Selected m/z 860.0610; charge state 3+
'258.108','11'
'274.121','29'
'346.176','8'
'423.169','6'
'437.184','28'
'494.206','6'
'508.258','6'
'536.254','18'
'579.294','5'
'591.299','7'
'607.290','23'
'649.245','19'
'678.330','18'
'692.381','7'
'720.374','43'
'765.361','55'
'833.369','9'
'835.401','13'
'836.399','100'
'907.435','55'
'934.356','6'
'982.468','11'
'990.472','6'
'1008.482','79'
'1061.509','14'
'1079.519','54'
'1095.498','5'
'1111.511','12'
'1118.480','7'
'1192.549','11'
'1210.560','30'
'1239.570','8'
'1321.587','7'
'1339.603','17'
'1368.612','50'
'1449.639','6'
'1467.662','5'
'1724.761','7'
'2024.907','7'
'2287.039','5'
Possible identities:
- LC(+57.02)YVALDFEQEMATAASSS(+27.99)SLEK - tentative
- LC(+57.02)YVALDFEQEMATAASSSS(+27.99)LEK - tentative
Precursor neutral mass: 2577.161 Da
Peak labels for the leading candidate: {"258.108": "EQ internal", "274.121": "b2", "423.169": "C(+57.02)YV internal", "437.184": "b3", "494.206": "C(+57.02)YVA internal", "508.258": "a4", "536.254": "b4", "579.294": "a5", "591.299": "y5", "607.290": "b5", "678.330": "y6", "692.381": "a6", "720.374": "b6", "765.361": "y7", "835.401": "b7", "836.399": "y8", "907.435": "y9", "982.468": "b8", "990.472": "y10-H2O", "1008.482": "y10", "1061.509": "y11-H2O", "1079.519": "y11", "1111.511": "b9", "1192.549": "y12-H2O", "1210.560": "y12", "1239.570": "b10", "1321.587": "y13-H2O", "1339.603": "y13", "1368.612": "b11", "1449.639": "y14-H2O", "1467.662": "y14", "1724.761": "b15-H2O", "2024.907": "y19-H2O", "2287.039": "y21-H2O"}

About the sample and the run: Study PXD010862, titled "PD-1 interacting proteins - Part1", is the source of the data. The sample derives from Mus musculus. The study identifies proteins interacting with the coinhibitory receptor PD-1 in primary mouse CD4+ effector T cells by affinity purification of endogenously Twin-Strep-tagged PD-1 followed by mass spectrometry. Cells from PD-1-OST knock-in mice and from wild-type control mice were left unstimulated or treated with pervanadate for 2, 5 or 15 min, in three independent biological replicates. Conditions of this sample: material: CD4+ effector T cells; extract: Strep-Tactin affinity purification of PD-1 complexes. Proteolysis: trypsin. Data were collected on Orbitrap Fusion Lumos. These are deconvoluted peaks, so an ion of higher charge, the precursor included, can appear at its 1+ m/z.